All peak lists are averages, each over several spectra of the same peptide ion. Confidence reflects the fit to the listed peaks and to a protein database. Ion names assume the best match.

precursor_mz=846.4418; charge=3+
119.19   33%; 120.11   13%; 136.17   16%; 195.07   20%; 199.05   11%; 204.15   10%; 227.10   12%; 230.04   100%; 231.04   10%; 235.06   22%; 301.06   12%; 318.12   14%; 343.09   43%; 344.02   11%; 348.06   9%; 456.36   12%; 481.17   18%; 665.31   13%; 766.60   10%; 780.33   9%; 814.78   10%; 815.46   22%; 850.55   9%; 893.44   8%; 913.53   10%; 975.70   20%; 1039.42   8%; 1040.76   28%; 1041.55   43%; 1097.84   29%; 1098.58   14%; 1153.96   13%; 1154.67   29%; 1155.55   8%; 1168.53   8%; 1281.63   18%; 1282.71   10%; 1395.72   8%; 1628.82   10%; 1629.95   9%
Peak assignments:
ion	m/z
y2	204.15
y3	318.12
y4	481.17
y6	665.31
y7	780.33
y8	893.44
y12	1395.72
y14 2+	815.46
y18 2+	1041.55
y19 2+	1097.84
y20 2+	1154.67
b2	230.04
b3	343.09
b4	456.36
y3-NH3	301.06
immonium Y	136.17
Peptide matches: {"TQLLMSYAPHIIQ[Deamidated]FLDALYNGK": 0.99}
Monoisotopic mass: 2536.3036 Da; Order not shown by the fragments: T1-Q2, M5-A8, P9-H10, I11-F14, A17-L18, G21-K22

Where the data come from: The biological source of the sample is Zea mays. Fragmentation type: HCD. Fragment m/z values are accurate only to about 0.5.